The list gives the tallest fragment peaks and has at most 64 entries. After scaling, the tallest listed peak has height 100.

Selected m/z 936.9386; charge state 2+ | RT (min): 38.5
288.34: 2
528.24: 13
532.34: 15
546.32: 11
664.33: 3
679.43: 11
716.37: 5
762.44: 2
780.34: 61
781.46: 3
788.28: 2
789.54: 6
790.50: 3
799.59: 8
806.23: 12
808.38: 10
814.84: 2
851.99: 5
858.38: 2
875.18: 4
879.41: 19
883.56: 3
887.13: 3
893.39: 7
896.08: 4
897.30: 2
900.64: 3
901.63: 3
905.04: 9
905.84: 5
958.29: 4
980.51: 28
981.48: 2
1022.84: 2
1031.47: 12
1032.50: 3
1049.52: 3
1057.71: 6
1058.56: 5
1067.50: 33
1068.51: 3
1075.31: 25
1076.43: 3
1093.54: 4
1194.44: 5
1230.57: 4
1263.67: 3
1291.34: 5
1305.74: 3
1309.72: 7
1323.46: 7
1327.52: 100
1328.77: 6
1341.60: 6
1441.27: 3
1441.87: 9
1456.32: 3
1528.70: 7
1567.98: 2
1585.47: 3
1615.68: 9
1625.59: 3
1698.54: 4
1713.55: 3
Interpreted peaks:
m/z 288.34: y2 +LR
m/z 532.34: y4 +DE
m/z 679.43: y5 +M[+15.9949]
m/z 780.34: y6 +T
m/z 879.41: y7 +V
m/z 980.51: y8 +T
m/z 1067.50: y9 +S
m/z 1230.57: y10 +Y
m/z 1327.52: y11 +P
m/z 664.33: y11^2
m/z 1528.70: y13 +SN
m/z 1615.68: y14 +S
m/z 808.38: y14^2
m/z 851.99: y15^2 +S
m/z 546.32: b5
m/z 806.23: b7 +PY
m/z 893.39: b8 +S
m/z 1093.54: b10 +TV
m/z 1194.44: b11 +T
m/z 1341.60: b12 +M[+15.9949]
m/z 762.44: y6-18
m/z 1049.52: y9-18
m/z 1309.72: y11-18
m/z 528.24: b5-18
m/z 788.28: b7-18
m/z 781.46: y6+i
m/z 981.48: y8+i
m/z 1068.51: y9+i
Peptide call: [+57.0215]-ISSSNPYSTVTM[+15.9949]DELR
Confidence: favoured, 80%
Not ruled out: something else - outside chance, 20%
Neutral mass: 1871.863 Da

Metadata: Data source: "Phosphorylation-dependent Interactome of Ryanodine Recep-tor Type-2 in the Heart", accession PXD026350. Species: Mus musculus. Sample conditions: material: heart ventricle lysate; treatment: anti-RyR2 antibody. Enzyme used for proteolysis: trypsin. Acquired on LTQ Orbitrap Discovery with CID. Fragment masses are of low resolution, good to about 0.5 m/z.